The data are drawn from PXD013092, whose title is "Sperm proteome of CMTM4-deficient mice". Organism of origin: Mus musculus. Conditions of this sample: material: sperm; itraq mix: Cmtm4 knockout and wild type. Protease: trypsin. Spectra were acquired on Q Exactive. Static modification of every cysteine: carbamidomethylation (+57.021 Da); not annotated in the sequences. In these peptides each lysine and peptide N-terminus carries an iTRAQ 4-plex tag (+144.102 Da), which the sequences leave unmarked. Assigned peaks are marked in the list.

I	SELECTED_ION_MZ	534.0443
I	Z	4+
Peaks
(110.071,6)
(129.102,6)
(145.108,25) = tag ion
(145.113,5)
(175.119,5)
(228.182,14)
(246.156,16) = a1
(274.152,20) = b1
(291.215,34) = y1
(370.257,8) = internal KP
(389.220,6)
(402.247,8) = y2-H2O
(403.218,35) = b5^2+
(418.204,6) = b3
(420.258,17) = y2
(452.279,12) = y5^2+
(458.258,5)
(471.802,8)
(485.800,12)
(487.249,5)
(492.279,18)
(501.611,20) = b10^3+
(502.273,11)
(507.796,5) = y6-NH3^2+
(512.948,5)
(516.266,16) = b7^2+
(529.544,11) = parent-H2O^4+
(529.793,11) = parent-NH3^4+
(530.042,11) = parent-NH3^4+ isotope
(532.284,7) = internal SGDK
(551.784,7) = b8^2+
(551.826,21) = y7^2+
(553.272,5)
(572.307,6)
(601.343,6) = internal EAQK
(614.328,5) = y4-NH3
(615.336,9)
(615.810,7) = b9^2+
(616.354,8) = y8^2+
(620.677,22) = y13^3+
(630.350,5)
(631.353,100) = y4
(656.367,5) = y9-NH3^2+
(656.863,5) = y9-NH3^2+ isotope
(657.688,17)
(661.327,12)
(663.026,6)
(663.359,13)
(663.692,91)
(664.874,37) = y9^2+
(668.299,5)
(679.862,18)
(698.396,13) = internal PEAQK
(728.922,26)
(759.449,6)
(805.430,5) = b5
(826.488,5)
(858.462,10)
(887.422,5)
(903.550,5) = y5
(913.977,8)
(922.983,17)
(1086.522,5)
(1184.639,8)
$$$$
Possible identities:
- ESGDKPEAQKPNEK (confidence 0.99)
Modified residues: only the fixed ones | Formula: C80[13C]12H153N23[15N]4O30 | Share of listed intensity explained: 57% | Bond coverage: 10 of 13 | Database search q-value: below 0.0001 | Neutral mass: 2132.148 Da | Residues the ladder does not order: S2-G3, D4-K5, P11-N12